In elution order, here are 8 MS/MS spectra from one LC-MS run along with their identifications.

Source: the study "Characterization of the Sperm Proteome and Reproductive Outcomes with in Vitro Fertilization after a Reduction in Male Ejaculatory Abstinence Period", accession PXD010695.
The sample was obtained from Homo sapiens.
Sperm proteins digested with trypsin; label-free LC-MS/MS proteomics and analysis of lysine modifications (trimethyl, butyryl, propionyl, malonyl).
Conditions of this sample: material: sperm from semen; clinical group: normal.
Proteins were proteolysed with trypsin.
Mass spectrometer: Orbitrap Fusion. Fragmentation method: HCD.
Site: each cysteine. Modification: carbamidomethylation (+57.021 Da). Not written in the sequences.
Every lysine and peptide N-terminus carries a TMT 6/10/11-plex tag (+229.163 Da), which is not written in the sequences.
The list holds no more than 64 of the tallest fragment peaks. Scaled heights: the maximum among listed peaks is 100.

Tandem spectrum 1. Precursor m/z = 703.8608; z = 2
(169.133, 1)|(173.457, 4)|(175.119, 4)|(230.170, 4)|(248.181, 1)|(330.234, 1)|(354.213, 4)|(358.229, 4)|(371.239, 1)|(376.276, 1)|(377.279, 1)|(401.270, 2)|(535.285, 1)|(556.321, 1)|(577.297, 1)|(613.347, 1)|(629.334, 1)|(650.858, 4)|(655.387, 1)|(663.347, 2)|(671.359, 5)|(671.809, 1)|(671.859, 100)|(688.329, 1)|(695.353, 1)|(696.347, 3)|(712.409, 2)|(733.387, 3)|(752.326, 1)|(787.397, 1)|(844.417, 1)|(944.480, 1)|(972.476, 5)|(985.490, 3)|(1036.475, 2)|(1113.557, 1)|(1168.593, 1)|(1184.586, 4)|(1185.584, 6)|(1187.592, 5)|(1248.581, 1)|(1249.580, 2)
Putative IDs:
1. QCSM(ox)VGQPVR (confidence 90%)
Theoretical neutral mass: 1405.7009 Da | From protein: Mucin-6 (MUC6, Q6W4X9) | Location: 280-289 | Protein's organism: Homo sapiens | Neutral mass: 1405.707 Da
Identified fragments:
(169.133, 1) = ?|(173.457, 4) = ?|(175.119, 4) = y1|(230.170, 4) = whole tag|(248.181, 1) = ?|(330.234, 1) = a1|(354.213, 4) = y3-NH3|(358.229, 4) = b1|(371.239, 1) = y3|(376.276, 1) = ?|(377.279, 1) = ?|(401.270, 2) = ?|(535.285, 1) = ?|(556.321, 1) = y5|(577.297, 1) = a3|(613.347, 1) = ?|(629.334, 1) = ?|(650.858, 4) = ?|(655.387, 1) = y6|(663.347, 2) = ?|(671.359, 5) = ?|(671.809, 1) = ?|(671.859, 100) = precursor-CH4SO(2+)|(688.329, 1) = b4-CH4SO|(695.353, 1) = ?|(696.347, 3) = ?|(712.409, 2) = ?|(733.387, 3) = ?|(752.326, 1) = b4|(787.397, 1) = b5-CH4SO|(844.417, 1) = b6-CH4SO|(944.480, 1) = ?|(972.476, 5) = b7-CH4SO|(985.490, 3) = y9-CH4SO|(1036.475, 2) = b7|(1113.557, 1) = ?|(1168.593, 1) = b9-CH4SO|(1184.586, 4) = ?|(1185.584, 6) = ?|(1187.592, 5) = ?|(1248.581, 1) = ?|(1249.580, 2) = ?

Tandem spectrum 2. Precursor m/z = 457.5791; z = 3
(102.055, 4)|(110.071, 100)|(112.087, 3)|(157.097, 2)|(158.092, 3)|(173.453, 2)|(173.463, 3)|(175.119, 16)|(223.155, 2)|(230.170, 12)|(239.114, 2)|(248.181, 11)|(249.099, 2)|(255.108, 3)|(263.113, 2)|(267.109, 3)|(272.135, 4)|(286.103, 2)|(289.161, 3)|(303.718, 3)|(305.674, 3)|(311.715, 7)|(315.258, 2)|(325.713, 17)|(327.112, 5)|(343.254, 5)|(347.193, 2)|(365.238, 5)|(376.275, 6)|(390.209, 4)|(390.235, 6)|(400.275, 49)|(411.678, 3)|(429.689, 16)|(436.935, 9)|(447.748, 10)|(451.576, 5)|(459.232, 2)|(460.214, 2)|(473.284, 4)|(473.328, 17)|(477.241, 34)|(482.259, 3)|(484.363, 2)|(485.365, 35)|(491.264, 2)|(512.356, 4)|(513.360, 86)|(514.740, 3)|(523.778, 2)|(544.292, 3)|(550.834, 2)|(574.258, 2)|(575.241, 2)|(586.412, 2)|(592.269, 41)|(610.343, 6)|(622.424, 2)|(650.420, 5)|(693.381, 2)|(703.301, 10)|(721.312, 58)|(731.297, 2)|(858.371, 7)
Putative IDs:
1. LGIHEDSTNR (confidence 99%)
Theoretical neutral mass: 1369.7153 Da | From protein: Heat shock protein HSP 90-beta (HSP90AB1, P08238) | Location: 439-448 | Protein's organism: Homo sapiens | Neutral mass: 1369.715 Da
Identified fragments:
(102.055, 4) = E immonium|(110.071, 100) = H immonium|(112.087, 3) = R-NH3 immonium|(157.097, 2) = ?|(158.092, 3) = y1-NH3|(173.453, 2) = ?|(173.463, 3) = ?|(175.119, 16) = y1|(223.155, 2) = ?|(230.170, 12) = whole tag|(239.114, 2) = internal HE-CO|(248.181, 11) = ?|(249.099, 2) = internal HE-H2O|(255.108, 3) = ?|(263.113, 2) = ?|(267.109, 3) = internal HE|(272.135, 4) = y2-NH3|(286.103, 2) = ?|(289.161, 3) = y2|(303.718, 3) = ?|(305.674, 3) = ?|(311.715, 7) = ?|(315.258, 2) = a1|(325.713, 17) = b4(2+)|(327.112, 5) = ?|(343.254, 5) = b1|(347.193, 2) = ?|(365.238, 5) = ?|(376.275, 6) = ?|(390.209, 4) = y3|(390.235, 6) = b5(2+)|(400.275, 49) = b2|(411.678, 3) = ?|(429.689, 16) = y7(2+)|(436.935, 9) = ?|(447.748, 10) = b6(2+)|(451.576, 5) = precursor-H2O(3+)|(459.232, 2) = y4-H2O|(460.214, 2) = y4-NH3|(473.284, 4) = ?|(473.328, 17) = ?|(477.241, 34) = y4|(482.259, 3) = b7-H2O(2+)|(484.363, 2) = ?|(485.365, 35) = a3|(491.264, 2) = b7(2+)|(512.356, 4) = ?|(513.360, 86) = b3|(514.740, 3) = y9(2+)|(523.778, 2) = ?|(544.292, 3) = ?|(550.834, 2) = ?|(574.258, 2) = y5-H2O|(575.241, 2) = y5-NH3|(586.412, 2) = ?|(592.269, 41) = y5|(610.343, 6) = ?|(622.424, 2) = a4|(650.420, 5) = b4|(693.381, 2) = ?|(703.301, 10) = y6-H2O|(721.312, 58) = y6|(731.297, 2) = ?|(858.371, 7) = y7

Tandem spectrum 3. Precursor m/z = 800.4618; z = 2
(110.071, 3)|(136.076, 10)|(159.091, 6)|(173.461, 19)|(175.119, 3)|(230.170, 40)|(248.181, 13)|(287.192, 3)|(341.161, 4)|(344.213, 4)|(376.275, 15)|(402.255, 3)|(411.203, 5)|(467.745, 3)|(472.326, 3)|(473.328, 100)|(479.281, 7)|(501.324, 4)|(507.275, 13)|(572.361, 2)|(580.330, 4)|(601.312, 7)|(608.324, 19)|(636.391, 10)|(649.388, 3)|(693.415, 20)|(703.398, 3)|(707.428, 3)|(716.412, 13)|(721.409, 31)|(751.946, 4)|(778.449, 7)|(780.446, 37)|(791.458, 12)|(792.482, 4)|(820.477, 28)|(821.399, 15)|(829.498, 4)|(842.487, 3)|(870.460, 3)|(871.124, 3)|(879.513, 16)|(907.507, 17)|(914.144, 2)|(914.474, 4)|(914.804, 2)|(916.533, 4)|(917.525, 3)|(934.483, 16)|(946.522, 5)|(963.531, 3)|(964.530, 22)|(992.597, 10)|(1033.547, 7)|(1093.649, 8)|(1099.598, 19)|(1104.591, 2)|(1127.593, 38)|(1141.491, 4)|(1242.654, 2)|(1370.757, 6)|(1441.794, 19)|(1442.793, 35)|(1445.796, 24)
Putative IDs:
1. GGYTLVSGYPK (confidence 99%)
Theoretical neutral mass: 1598.9074 Da | From protein: Hemopexin (HPX, P02790) | Location: 333-343 | Protein's organism: Homo sapiens | Neutral mass: 1598.909 Da
Identified fragments:
(110.071, 3) = ?|(136.076, 10) = Y immonium|(159.091, 6) = ?|(173.461, 19) = ?|(175.119, 3) = ?|(230.170, 40) = whole tag|(248.181, 13) = ?|(287.192, 3) = b1|(341.161, 4) = ?|(344.213, 4) = b2|(376.275, 15) = y1|(402.255, 3) = ?|(411.203, 5) = ?|(467.745, 3) = ?|(472.326, 3) = ?|(473.328, 100) = y2|(479.281, 7) = a3|(501.324, 4) = ?|(507.275, 13) = b3|(572.361, 2) = ?|(580.330, 4) = a4|(601.312, 7) = ?|(608.324, 19) = b4|(636.391, 10) = y3|(649.388, 3) = ?|(693.415, 20) = y4|(703.398, 3) = b5-H2O|(707.428, 3) = ?|(716.412, 13) = ?|(721.409, 31) = b5|(751.946, 4) = ?|(778.449, 7) = ?|(780.446, 37) = y5|(791.458, 12) = precursor-H2O(2+)|(792.482, 4) = a6|(820.477, 28) = b6|(821.399, 15) = ?|(829.498, 4) = ?|(842.487, 3) = ?|(870.460, 3) = ?|(871.124, 3) = ?|(879.513, 16) = y6|(907.507, 17) = b7|(914.144, 2) = ?|(914.474, 4) = ?|(914.804, 2) = ?|(916.533, 4) = ?|(917.525, 3) = ?|(934.483, 16) = ?|(946.522, 5) = b8-H2O|(963.531, 3) = ?|(964.530, 22) = b8|(992.597, 10) = y7|(1033.547, 7) = ?|(1093.649, 8) = y8|(1099.598, 19) = a9|(1104.591, 2) = ?|(1127.593, 38) = b9|(1141.491, 4) = ?|(1242.654, 2) = ?|(1370.757, 6) = ?|(1441.794, 19) = ?|(1442.793, 35) = ?|(1445.796, 24) = ?

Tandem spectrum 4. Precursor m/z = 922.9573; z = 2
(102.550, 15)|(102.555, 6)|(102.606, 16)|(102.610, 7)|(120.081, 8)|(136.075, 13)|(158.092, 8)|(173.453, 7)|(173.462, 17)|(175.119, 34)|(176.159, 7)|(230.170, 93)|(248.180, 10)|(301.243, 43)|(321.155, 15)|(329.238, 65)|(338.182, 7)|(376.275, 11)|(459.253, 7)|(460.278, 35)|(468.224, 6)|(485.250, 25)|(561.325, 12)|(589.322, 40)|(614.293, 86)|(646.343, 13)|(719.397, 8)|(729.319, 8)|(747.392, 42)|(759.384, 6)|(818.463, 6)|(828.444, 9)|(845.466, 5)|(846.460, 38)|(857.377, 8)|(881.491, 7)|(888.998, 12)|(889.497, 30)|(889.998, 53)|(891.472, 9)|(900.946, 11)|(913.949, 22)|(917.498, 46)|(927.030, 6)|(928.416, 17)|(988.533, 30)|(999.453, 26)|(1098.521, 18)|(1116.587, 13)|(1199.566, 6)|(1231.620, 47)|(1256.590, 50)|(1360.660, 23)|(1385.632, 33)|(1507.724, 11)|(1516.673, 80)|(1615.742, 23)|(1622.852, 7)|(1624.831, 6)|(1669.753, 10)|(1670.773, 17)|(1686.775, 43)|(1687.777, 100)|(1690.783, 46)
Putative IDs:
1. VMEGTVAAQDEFYR (confidence 99%)
Theoretical neutral mass: 1843.8977 Da | From protein: Tyrosine-protein kinase CSK (CSK, P41240) | Location: 172-185 | Protein's organism: Homo sapiens | Neutral mass: 1843.900 Da
Identified fragments:
(102.550, 15) = ?|(102.555, 6) = ?|(102.606, 16) = ?|(102.610, 7) = ?|(120.081, 8) = F immonium|(136.075, 13) = Y immonium|(158.092, 8) = y1-NH3|(173.453, 7) = ?|(173.462, 17) = ?|(175.119, 34) = y1|(176.159, 7) = ?|(230.170, 93) = whole tag|(248.180, 10) = ?|(301.243, 43) = a1|(321.155, 15) = y2-NH3|(329.238, 65) = b1|(338.182, 7) = y2|(376.275, 11) = ?|(459.253, 7) = ?|(460.278, 35) = b2|(468.224, 6) = y3-NH3|(485.250, 25) = y3|(561.325, 12) = a3|(589.322, 40) = b3|(614.293, 86) = y4|(646.343, 13) = b4|(719.397, 8) = a5|(729.319, 8) = y5|(747.392, 42) = b5|(759.384, 6) = ?|(818.463, 6) = a6|(828.444, 9) = b6-H2O|(845.466, 5) = ?|(846.460, 38) = b6|(857.377, 8) = y6|(881.491, 7) = ?|(888.998, 12) = ?|(889.497, 30) = a7|(889.998, 53) = ?|(891.472, 9) = ?|(900.946, 11) = ?|(913.949, 22) = precursor-H2O(2+)|(917.498, 46) = b7|(927.030, 6) = ?|(928.416, 17) = y7|(988.533, 30) = b8|(999.453, 26) = y8|(1098.521, 18) = y9|(1116.587, 13) = b9|(1199.566, 6) = y10|(1231.620, 47) = b10|(1256.590, 50) = y11|(1360.660, 23) = b11|(1385.632, 33) = y12|(1507.724, 11) = b12|(1516.673, 80) = y13|(1615.742, 23) = ?|(1622.852, 7) = ?|(1624.831, 6) = ?|(1669.753, 10) = ?|(1670.773, 17) = ?|(1686.775, 43) = ?|(1687.777, 100) = ?|(1690.783, 46) = ?

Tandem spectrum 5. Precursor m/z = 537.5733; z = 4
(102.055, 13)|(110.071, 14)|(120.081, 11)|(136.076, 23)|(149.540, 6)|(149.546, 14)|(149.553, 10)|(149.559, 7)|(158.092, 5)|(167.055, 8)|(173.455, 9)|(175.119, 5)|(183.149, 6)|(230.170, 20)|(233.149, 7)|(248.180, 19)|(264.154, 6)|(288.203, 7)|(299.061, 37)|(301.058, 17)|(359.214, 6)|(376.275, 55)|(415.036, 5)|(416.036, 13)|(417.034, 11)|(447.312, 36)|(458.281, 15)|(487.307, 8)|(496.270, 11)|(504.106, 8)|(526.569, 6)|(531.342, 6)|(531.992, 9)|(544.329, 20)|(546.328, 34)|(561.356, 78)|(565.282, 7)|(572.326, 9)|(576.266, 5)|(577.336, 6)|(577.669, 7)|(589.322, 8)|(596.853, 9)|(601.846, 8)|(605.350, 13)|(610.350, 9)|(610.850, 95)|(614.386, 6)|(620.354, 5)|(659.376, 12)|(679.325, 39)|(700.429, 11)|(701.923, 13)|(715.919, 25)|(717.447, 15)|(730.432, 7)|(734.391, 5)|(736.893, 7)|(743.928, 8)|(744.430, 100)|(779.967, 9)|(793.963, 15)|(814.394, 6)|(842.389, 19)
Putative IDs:
1. IDFEKEPLGVNAK (confidence 99%)
Theoretical neutral mass: 2146.2606 Da | From protein: Cytoplasmic aconitate hydratase (ACO1, P21399) | Location: 568-580 | Protein's organism: Homo sapiens | Neutral mass: 2146.264 Da
Identified fragments:
(102.055, 13) = E immonium|(110.071, 14) = ?|(120.081, 11) = F immonium|(136.076, 23) = ?|(149.540, 6) = ?|(149.546, 14) = ?|(149.553, 10) = ?|(149.559, 7) = ?|(158.092, 5) = ?|(167.055, 8) = ?|(173.455, 9) = ?|(175.119, 5) = ?|(183.149, 6) = ?|(230.170, 20) = whole tag|(233.149, 7) = ?|(248.180, 19) = ?|(264.154, 6) = ?|(288.203, 7) = ?|(299.061, 37) = ?|(301.058, 17) = ?|(359.214, 6) = ?|(376.275, 55) = y1|(415.036, 5) = ?|(416.036, 13) = ?|(417.034, 11) = ?|(447.312, 36) = y2|(458.281, 15) = b2|(487.307, 8) = internal EK|(496.270, 11) = ?|(504.106, 8) = ?|(526.569, 6) = ?|(531.342, 6) = ?|(531.992, 9) = ?|(544.329, 20) = y3-NH3|(546.328, 34) = b5(2+)|(561.356, 78) = y3|(565.282, 7) = ?|(572.326, 9) = ?|(576.266, 5) = ?|(577.336, 6) = ?|(577.669, 7) = ?|(589.322, 8) = ?|(596.853, 9) = ?|(601.846, 8) = b6-H2O(2+)|(605.350, 13) = b3|(610.350, 9) = ?|(610.850, 95) = b6(2+)|(614.386, 6) = ?|(620.354, 5) = ?|(659.376, 12) = b7(2+)|(679.325, 39) = ?|(700.429, 11) = ?|(701.923, 13) = ?|(715.919, 25) = b8(2+)|(717.447, 15) = y5|(730.432, 7) = ?|(734.391, 5) = b4|(736.893, 7) = ?|(743.928, 8) = ?|(744.430, 100) = b9(2+)|(779.967, 9) = ?|(793.963, 15) = b10(2+)|(814.394, 6) = ?|(842.389, 19) = ?

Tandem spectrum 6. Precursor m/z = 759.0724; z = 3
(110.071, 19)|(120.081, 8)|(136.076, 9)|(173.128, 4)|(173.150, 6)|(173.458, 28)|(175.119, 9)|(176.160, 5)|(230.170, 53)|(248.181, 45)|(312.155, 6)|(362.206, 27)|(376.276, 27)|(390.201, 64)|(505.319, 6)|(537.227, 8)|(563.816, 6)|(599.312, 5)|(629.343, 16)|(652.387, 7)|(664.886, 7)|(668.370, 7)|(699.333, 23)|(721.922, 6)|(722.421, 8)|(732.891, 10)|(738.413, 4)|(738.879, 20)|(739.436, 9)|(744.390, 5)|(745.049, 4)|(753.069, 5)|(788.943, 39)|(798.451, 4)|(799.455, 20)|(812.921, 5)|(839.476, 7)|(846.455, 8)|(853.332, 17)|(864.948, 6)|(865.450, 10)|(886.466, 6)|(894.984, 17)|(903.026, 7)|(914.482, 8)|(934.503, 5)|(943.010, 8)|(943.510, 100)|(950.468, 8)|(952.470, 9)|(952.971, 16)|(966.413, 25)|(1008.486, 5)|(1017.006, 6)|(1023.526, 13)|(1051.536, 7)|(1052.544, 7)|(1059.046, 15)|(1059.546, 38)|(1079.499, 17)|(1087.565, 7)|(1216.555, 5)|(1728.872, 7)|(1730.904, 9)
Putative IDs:
1. CPPDTFGKDFFEK (confidence 99%)
Theoretical neutral mass: 2274.1963 Da | From protein: Sperm-associated antigen 17 (SPAG17, Q6Q759) | Location: 1859-1871 | Protein's organism: Homo sapiens | Neutral mass: 2274.195 Da
Identified fragments:
(110.071, 19) = ?|(120.081, 8) = F immonium|(136.076, 9) = ?|(173.128, 4) = ?|(173.150, 6) = ?|(173.458, 28) = ?|(175.119, 9) = ?|(176.160, 5) = ?|(230.170, 53) = whole tag|(248.181, 45) = ?|(312.155, 6) = ?|(362.206, 27) = a1|(376.276, 27) = y1|(390.201, 64) = b1|(505.319, 6) = y2|(537.227, 8) = ?|(563.816, 6) = ?|(599.312, 5) = ?|(629.343, 16) = y12(3+)|(652.387, 7) = y3|(664.886, 7) = y7(2+)|(668.370, 7) = ?|(699.333, 23) = b4|(721.922, 6) = ?|(722.421, 8) = ?|(732.891, 10) = ?|(738.413, 4) = y8(2+)|(738.879, 20) = b9(2+)|(739.436, 9) = ?|(744.390, 5) = ?|(745.049, 4) = ?|(753.069, 5) = precursor-H2O(3+)|(788.943, 39) = y9(2+)|(798.451, 4) = ?|(799.455, 20) = y4|(812.921, 5) = ?|(839.476, 7) = ?|(846.455, 8) = y10(2+)|(853.332, 17) = ?|(864.948, 6) = ?|(865.450, 10) = ?|(886.466, 6) = y11-NH3(2+)|(894.984, 17) = y11(2+)|(903.026, 7) = ?|(914.482, 8) = y5|(934.503, 5) = y12-H2O(2+)|(943.010, 8) = ?|(943.510, 100) = y12(2+)|(950.468, 8) = b12(2+)|(952.470, 9) = ?|(952.971, 16) = ?|(966.413, 25) = ?|(1008.486, 5) = ?|(1017.006, 6) = ?|(1023.526, 13) = ?|(1051.536, 7) = ?|(1052.544, 7) = ?|(1059.046, 15) = ?|(1059.546, 38) = ?|(1079.499, 17) = ?|(1087.565, 7) = ?|(1216.555, 5) = ?|(1728.872, 7) = ?|(1730.904, 9) = ?

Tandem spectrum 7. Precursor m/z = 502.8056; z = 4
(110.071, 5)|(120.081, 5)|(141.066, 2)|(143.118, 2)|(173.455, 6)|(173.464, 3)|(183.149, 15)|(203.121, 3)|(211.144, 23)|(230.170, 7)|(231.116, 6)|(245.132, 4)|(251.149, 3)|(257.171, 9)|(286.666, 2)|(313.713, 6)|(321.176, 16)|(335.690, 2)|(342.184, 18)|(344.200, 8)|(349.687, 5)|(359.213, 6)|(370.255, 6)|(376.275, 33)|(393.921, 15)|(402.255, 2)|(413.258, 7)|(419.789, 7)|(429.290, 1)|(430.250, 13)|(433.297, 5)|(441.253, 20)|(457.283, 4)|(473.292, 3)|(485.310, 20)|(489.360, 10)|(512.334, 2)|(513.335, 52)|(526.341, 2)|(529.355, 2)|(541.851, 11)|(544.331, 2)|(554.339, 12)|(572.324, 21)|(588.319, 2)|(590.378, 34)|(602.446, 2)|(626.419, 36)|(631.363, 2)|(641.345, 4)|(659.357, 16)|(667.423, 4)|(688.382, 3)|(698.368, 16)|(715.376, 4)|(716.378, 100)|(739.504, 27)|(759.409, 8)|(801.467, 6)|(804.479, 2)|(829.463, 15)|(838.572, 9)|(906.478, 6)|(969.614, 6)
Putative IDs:
1. EAAASGLPLMVIIHK (confidence 99%)
Theoretical neutral mass: 2007.1956 Da | From protein: Thioredoxin domain-containing protein 12 (TXNDC12, O95881) | Location: 49-63 | Protein's organism: Homo sapiens | Neutral mass: 2007.193 Da
Identified fragments:
(110.071, 5) = H immonium|(120.081, 5) = ?|(141.066, 2) = ?|(143.118, 2) = ?|(173.455, 6) = ?|(173.464, 3) = ?|(183.149, 15) = internal LP-CO|(203.121, 3) = internal MV-CO|(211.144, 23) = internal LP|(230.170, 7) = whole tag|(231.116, 6) = internal MV|(245.132, 4) = internal LM|(251.149, 3) = internal IH|(257.171, 9) = y2(2+)|(286.666, 2) = ?|(313.713, 6) = y3(2+)|(321.176, 16) = ?|(335.690, 2) = ?|(342.184, 18) = internal PLM|(344.200, 8) = internal LMV|(349.687, 5) = ?|(359.213, 6) = b1|(370.255, 6) = y4(2+)|(376.275, 33) = y1|(393.921, 15) = y8(3+)|(402.255, 2) = a2|(413.258, 7) = y14(4+)|(419.789, 7) = y5(2+)|(429.290, 1) = ?|(430.250, 13) = b2|(433.297, 5) = ?|(441.253, 20) = internal PLMV|(457.283, 4) = internal LMVI|(473.292, 3) = a3|(485.310, 20) = y6(2+)|(489.360, 10) = ?|(512.334, 2) = ?|(513.335, 52) = y2|(526.341, 2) = ?|(529.355, 2) = ?|(541.851, 11) = y7(2+)|(544.331, 2) = a4|(554.339, 12) = internal PLMVI|(572.324, 21) = b4|(588.319, 2) = ?|(590.378, 34) = y8(2+)|(602.446, 2) = ?|(626.419, 36) = y3|(631.363, 2) = a5|(641.345, 4) = b5-H2O|(659.357, 16) = b5|(667.423, 4) = internal PLMVII|(688.382, 3) = a6|(698.368, 16) = b6-H2O|(715.376, 4) = ?|(716.378, 100) = b6|(739.504, 27) = y4|(759.409, 8) = ?|(801.467, 6) = a7|(804.479, 2) = ?|(829.463, 15) = b7|(838.572, 9) = y5|(906.478, 6) = ?|(969.614, 6) = y6

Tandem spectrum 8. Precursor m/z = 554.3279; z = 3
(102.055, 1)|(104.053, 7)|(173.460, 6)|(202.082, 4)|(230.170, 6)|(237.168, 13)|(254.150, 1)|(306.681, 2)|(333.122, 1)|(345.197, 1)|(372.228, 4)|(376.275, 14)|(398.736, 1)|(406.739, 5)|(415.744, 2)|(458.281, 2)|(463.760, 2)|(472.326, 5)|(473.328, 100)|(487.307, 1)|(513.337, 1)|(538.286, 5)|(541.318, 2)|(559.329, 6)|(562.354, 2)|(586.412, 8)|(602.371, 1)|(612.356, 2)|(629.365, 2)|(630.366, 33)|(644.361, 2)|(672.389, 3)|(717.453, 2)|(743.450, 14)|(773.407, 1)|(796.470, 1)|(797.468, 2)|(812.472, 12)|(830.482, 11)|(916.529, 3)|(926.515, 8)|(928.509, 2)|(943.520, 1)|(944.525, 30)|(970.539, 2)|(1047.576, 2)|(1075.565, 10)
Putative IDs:
1. DLTALSNMLPK (confidence 99%)
Theoretical neutral mass: 1659.9635 Da | From protein: Aminopeptidase N (ANPEP, P15144) | Location: 242-252 | Protein's organism: Homo sapiens | Neutral mass: 1659.962 Da
Identified fragments:
(102.055, 1) = ?|(104.053, 7) = M immonium|(173.460, 6) = ?|(202.082, 4) = internal SN|(230.170, 6) = whole tag|(237.168, 13) = y2(2+)|(254.150, 1) = ?|(306.681, 2) = ?|(333.122, 1) = internal SNM|(345.197, 1) = b1|(372.228, 4) = ?|(376.275, 14) = y1|(398.736, 1) = ?|(406.739, 5) = ?|(415.744, 2) = ?|(458.281, 2) = b2|(463.760, 2) = ?|(472.326, 5) = ?|(473.328, 100) = y2|(487.307, 1) = ?|(513.337, 1) = ?|(538.286, 5) = ?|(541.318, 2) = b3-H2O|(559.329, 6) = b3|(562.354, 2) = ?|(586.412, 8) = y3|(602.371, 1) = a4|(612.356, 2) = b4-H2O|(629.365, 2) = ?|(630.366, 33) = b4|(644.361, 2) = ?|(672.389, 3) = ?|(717.453, 2) = y4|(743.450, 14) = b5|(773.407, 1) = ?|(796.470, 1) = ?|(797.468, 2) = ?|(812.472, 12) = b6-H2O|(830.482, 11) = b6|(916.529, 3) = a7|(926.515, 8) = b7-H2O|(928.509, 2) = ?|(943.520, 1) = ?|(944.525, 30) = b7|(970.539, 2) = ?|(1047.576, 2) = a8|(1075.565, 10) = b8